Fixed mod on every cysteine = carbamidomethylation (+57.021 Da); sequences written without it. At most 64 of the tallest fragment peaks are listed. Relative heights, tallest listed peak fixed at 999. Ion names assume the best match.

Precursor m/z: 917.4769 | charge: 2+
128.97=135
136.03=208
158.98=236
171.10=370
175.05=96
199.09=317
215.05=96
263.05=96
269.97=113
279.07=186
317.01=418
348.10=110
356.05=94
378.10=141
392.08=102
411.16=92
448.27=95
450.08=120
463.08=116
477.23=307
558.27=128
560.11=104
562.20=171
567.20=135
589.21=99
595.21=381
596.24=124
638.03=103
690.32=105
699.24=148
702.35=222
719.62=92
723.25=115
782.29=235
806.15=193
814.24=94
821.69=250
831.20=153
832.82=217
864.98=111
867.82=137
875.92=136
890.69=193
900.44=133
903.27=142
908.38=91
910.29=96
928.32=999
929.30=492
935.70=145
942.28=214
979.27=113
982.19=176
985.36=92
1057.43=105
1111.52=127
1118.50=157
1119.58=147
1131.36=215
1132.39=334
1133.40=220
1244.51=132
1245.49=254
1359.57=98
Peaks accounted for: {"175.05": "y_1", "589.21": "y_5", "702.35": "y_6", "1118.50": "y_10", "638.03": "y_11²⁺", "128.97": "b_2", "560.11": "b_7", "1132.39": "b_12", "1245.49": "b_13", "356.05": "b_5-H2O", "699.24": "b_8-NH3", "942.28": "b_10-H2O", "908.38": "precursor-H2O²⁺", "1133.40": "b_12 isotope"}
Top hit: AGGSTGERPFGDIITSIR
Assignment confidence: 90%
Cleavages seen: 6 of 17; Organism: Trichodesmium erythraeum; Residues whose order the peaks leave open: A1-G2, G3-E7, P9-D12, I14-I17

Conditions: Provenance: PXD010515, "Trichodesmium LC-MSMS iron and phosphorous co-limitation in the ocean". The sample is from Trichodesmium erythraeum IMS101. The sample was digested using trypsin. MS used: Orbitrap Fusion. The fragment scans are low resolution (about ±0.5 m/z).